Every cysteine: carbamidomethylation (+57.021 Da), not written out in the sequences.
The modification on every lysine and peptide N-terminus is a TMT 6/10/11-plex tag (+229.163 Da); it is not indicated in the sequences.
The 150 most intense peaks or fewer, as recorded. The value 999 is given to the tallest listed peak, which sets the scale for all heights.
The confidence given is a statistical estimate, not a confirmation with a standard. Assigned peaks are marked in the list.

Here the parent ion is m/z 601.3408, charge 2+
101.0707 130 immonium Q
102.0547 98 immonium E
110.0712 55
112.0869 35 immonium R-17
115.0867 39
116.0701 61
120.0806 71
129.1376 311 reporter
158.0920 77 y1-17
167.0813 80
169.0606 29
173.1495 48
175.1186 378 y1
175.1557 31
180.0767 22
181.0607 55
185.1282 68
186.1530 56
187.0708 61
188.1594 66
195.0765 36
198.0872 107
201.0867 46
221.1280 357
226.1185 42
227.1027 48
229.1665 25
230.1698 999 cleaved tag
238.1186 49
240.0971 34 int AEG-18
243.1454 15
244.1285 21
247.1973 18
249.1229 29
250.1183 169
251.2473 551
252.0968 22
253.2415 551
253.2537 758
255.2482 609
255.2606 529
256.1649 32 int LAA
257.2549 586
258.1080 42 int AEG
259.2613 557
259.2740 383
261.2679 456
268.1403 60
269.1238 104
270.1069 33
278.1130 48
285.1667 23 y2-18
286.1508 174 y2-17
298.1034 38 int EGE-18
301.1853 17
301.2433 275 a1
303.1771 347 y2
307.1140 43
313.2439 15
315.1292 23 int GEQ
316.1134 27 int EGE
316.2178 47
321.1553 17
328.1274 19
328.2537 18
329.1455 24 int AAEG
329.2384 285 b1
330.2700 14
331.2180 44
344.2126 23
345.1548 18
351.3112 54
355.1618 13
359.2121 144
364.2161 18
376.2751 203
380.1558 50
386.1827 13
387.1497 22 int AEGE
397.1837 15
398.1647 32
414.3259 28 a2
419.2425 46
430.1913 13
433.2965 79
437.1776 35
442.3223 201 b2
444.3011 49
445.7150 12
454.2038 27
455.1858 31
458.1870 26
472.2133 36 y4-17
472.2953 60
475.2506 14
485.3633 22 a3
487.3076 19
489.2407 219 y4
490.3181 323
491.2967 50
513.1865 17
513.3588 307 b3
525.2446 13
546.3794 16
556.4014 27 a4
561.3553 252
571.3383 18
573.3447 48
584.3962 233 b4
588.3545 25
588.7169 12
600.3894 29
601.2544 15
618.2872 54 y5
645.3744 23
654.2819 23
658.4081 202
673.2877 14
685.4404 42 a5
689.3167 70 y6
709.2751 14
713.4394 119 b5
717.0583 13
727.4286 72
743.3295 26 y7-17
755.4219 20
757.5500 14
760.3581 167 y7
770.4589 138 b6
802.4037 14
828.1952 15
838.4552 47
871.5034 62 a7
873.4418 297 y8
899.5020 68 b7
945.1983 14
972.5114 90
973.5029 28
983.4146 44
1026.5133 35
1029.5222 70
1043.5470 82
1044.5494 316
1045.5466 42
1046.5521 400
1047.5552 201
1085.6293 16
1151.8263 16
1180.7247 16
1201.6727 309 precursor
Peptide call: VLAAEGEQR (70%) or VIAAEGEQR (25%)
These differ only by I and L, which have the same mass.
Observed mass: 1200.667 Da

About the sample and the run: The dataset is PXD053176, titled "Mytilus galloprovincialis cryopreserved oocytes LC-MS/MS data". organism=Mytilus galloprovincialis. Proteolysis was carried out with trypsin. Instrument | LTQ Orbitrap Elite.